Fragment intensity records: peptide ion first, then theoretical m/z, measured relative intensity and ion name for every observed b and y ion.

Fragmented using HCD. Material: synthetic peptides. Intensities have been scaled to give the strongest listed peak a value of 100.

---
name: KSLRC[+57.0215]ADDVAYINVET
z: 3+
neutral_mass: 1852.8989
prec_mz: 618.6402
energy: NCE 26
ions:
- [120.07, 22, "y1"]
- [249.11, 10, "y2"]
- [416.21, 3, "b7^2"]
- [473.72, 5, "b8^2"]
- [523.26, 7, "b9^2"]
- [558.78, 21, "b10^2"]
- [640.31, 59, "b11^2"]
- [696.85, 39, "b12^2"]
- [753.87, 100, "b13^2"]
- [803.41, 42, "b14^2"]
- [867.93, 19, "b15^2"]
- [946.44, 2, "b8"]
- [1045.51, 2, "b9"]
- [1116.55, 4, "b10"]
- [1279.61, 3, "b11"]

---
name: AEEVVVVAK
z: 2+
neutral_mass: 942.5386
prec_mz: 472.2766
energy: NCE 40
ions:
- [147.11, 35, "y1"]
- [201.09, 100, "b2"]
- [218.15, 76, "y2"]
- [258.18, 1, "y5^2"]
- [307.72, 1, "y6^2"]
- [317.22, 69, "y3"]
- [330.13, 20, "b3"]
- [372.24, 1, "y7^2"]
- [416.29, 45, "y4"]
- [429.20, 3, "b4"]
- [515.36, 29, "y5"]
- [528.27, 1, "b5"]
- [614.42, 13, "y6"]
- [627.33, 1, "b6"]
- [743.47, 11, "y7"]
- [872.51, 1, "y8"]

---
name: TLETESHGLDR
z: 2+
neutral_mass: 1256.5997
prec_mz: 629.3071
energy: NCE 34
ions:
- [175.12, 52, "y1"]
- [215.14, 67, "b2"]
- [290.15, 10, "y2"]
- [299.16, 6, "y5^2"]
- [342.67, 10, "y6^2"]
- [344.18, 13, "b3"]
- [403.23, 5, "y3"]
- [407.20, 2, "y7^2"]
- [445.23, 2, "b4"]
- [457.72, 27, "y8^2"]
- [460.25, 44, "y4"]
- [522.24, 28, "y9^2"]
- [574.27, 2, "b5"]
- [578.78, 16, "y10^2"]
- [597.31, 35, "y5"]
- [684.34, 69, "y6"]
- [813.38, 36, "y7"]
- [855.38, 3, "b8"]
- [914.43, 85, "y8"]
- [1043.48, 100, "y9"]
- [1083.50, 5, "b10"]
- [1156.56, 4, "y10"]

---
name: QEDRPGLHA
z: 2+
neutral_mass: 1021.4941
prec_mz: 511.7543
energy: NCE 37
ions:
- [227.11, 100, "y2"]
- [325.69, 16, "y6^2"]
- [383.20, 13, "y7^2"]
- [398.70, 10, "b7^2"]
- [467.23, 34, "b8^2"]
- [494.27, 13, "y5"]
- [683.31, 21, "b6"]
- [765.40, 33, "y7"]
- [796.39, 100, "b7"]
- [894.44, 21, "y8"]

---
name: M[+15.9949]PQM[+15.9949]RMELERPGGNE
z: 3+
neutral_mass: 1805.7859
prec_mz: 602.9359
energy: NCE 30
ions:
- [148.06, 99, "y1"]
- [338.65, 7, "b5^2"]
- [373.15, 9, "b3"]
- [468.69, 20, "b7^2"]
- [473.20, 22, "y5"]
- [629.30, 11, "y6"]
- [644.31, 18, "y11^2"]
- [717.83, 48, "y12^2"]
- [758.34, 30, "y7"]
- [773.35, 26, "b13^2"]
- [781.86, 55, "y13^2"]
- [830.37, 100, "b14^2"]
- [830.38, 100, "y14^2"]
- [871.43, 26, "y8"]

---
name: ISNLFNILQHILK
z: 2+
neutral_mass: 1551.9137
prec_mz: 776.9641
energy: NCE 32
ions:
- [147.11, 27, "y1"]
- [201.12, 10, "b2"]
- [260.20, 28, "y2"]
- [315.17, 85, "b3"]
- [373.28, 14, "y3"]
- [428.25, 26, "b4"]
- [510.34, 37, "y4"]
- [563.34, 4, "y9^2"]
- [575.32, 4, "b5"]
- [619.88, 11, "y10^2"]
- [638.40, 25, "y5"]
- [676.91, 16, "y11^2"]
- [689.36, 13, "b6"]
- [720.42, 31, "y12^2"]
- [751.48, 68, "y6"]
- [802.45, 10, "b7"]
- [864.57, 28, "y7"]
- [978.61, 88, "y8"]
- [1125.68, 100, "y9"]
- [1180.65, 14, "b10"]
- [1238.76, 16, "y10"]
- [1293.73, 14, "b11"]
- [1406.82, 3, "b12"]
- [1439.84, 4, "y12"]

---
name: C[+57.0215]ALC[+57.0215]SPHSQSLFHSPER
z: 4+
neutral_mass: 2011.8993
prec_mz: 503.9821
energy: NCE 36
ions:
- [175.12, 48, "y1"]
- [232.08, 39, "b2"]
- [313.16, 28, "y5^2"]
- [345.16, 21, "b3"]
- [386.69, 6, "y6^2"]
- [401.21, 53, "y3"]
- [442.22, 13, "y11^3"]
- [474.57, 11, "y12^3"]
- [486.75, 5, "y8^2"]
- [488.25, 100, "y4"]
- [556.92, 7, "y14^3"]
- [564.73, 4, "b10^2"]
- [594.29, 18, "y10^2"]
- [594.62, 2, "y15^3"]
- [625.31, 62, "y5"]
- [662.82, 29, "y11^2"]
- [711.35, 24, "y12^2"]
- [754.87, 5, "y13^2"]
- [772.37, 25, "y6"]
- [834.88, 9, "y14^2"]
- [885.46, 8, "y7"]
- [972.49, 17, "y8"]
- [1100.55, 12, "y9"]
- [1128.46, 3, "b10"]
- [1187.58, 23, "y10"]
- [1324.64, 5, "y11"]

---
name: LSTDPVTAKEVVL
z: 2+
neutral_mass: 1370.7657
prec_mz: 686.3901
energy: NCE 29
ions:
- [132.10, 34, "y1"]
- [201.12, 96, "b2"]
- [231.17, 79, "y2"]
- [302.17, 5, "b3"]
- [330.24, 2, "y3"]
- [417.20, 83, "b4"]
- [457.25, 3, "b9^2"]
- [459.28, 2, "y4"]
- [478.29, 74, "y9^2"]
- [514.25, 10, "b5"]
- [521.77, 23, "b10^2"]
- [535.81, 3, "y10^2"]
- [571.31, 20, "b11^2"]
- [587.38, 21, "y5"]
- [613.32, 21, "b6"]
- [620.84, 8, "b12^2"]
- [629.85, 2, "y12^2"]
- [658.41, 20, "y6"]
- [714.37, 11, "b7"]
- [759.46, 38, "y7"]
- [785.40, 15, "b8"]
- [858.53, 12, "y8"]
- [913.50, 7, "b9"]
- [955.58, 100, "y9"]
- [1042.54, 43, "b10"]
- [1070.61, 16, "y10"]
- [1141.61, 91, "b11"]
- [1171.66, 13, "y11"]
- [1240.68, 17, "b12"]
- [1258.69, 12, "y12"]

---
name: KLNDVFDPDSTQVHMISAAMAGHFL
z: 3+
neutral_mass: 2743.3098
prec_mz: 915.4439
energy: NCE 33
ions:
- [132.10, 4, "y1"]
- [242.19, 15, "b2"]
- [279.17, 21, "y2"]
- [356.23, 15, "b3"]
- [416.23, 47, "y3"]
- [471.26, 39, "b4"]
- [473.25, 34, "y4"]
- [544.29, 26, "y5"]
- [566.27, 5, "b10^2"]
- [570.32, 37, "b5"]
- [643.31, 18, "y12^2"]
- [675.33, 15, "y6"]
- [680.82, 7, "b12^2"]
- [692.85, 4, "y13^2"]
- [717.39, 25, "b6"]
- [730.36, 8, "b13^2"]
- [746.37, 15, "y7"]
- [798.89, 61, "b14^2"]
- [807.40, 10, "y15^2"]
- [817.40, 18, "y8"]
- [832.42, 100, "b7"]
- [850.92, 14, "y16^2"]
- [864.41, 34, "b15^2"]
- [904.43, 37, "y9"]
- [920.95, 17, "b16^2"]
- [956.96, 46, "y18^2"]
- [964.46, 8, "b17^2"]
- [999.98, 13, "b18^2"]
- [1014.47, 9, "y19^2"]
- [1017.52, 26, "y10"]
- [1035.50, 33, "b19^2"]
- [1044.50, 13, "b9"]
- [1088.00, 15, "y20^2"]
- [1101.02, 11, "b20^2"]
- [1131.53, 6, "b10"]
- [1136.54, 12, "b21^2"]
- [1137.54, 9, "y21^2"]
- [1148.56, 25, "y11"]
- [1165.05, 25, "b22^2"]
- [1232.58, 6, "b11"]
- [1285.62, 23, "y12"]
- [1384.69, 7, "y13"]
- [1459.71, 13, "b13"]

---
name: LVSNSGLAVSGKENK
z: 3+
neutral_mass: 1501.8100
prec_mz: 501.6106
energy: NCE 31
ions:
- [131.08, 1, "y2^2"]
- [147.11, 5, "y1"]
- [213.16, 30, "b2"]
- [261.16, 9, "y2"]
- [300.19, 2, "b3"]
- [331.68, 3, "y6^2"]
- [381.21, 2, "y7^2"]
- [390.20, 3, "y3"]
- [416.73, 3, "y8^2"]
- [473.27, 2, "y9^2"]
- [501.27, 21, "b5"]
- [501.78, 13, "y10^2"]
- [518.29, 1, "y4"]
- [545.30, 17, "y11^2"]
- [557.32, 1, "b12^2"]
- [558.29, 2, "b6"]
- [575.31, 8, "y5"]
- [602.32, 9, "y12^2"]
- [645.84, 100, "y13^2"]
- [662.35, 31, "y6"]
- [671.37, 1, "b7"]
- [695.37, 16, "y14^2"]
- [742.41, 1, "b8"]
- [761.42, 18, "y7"]
- [832.45, 23, "y8"]
- [945.54, 4, "y9"]
- [1002.56, 6, "y10"]
- [1089.59, 5, "y11"]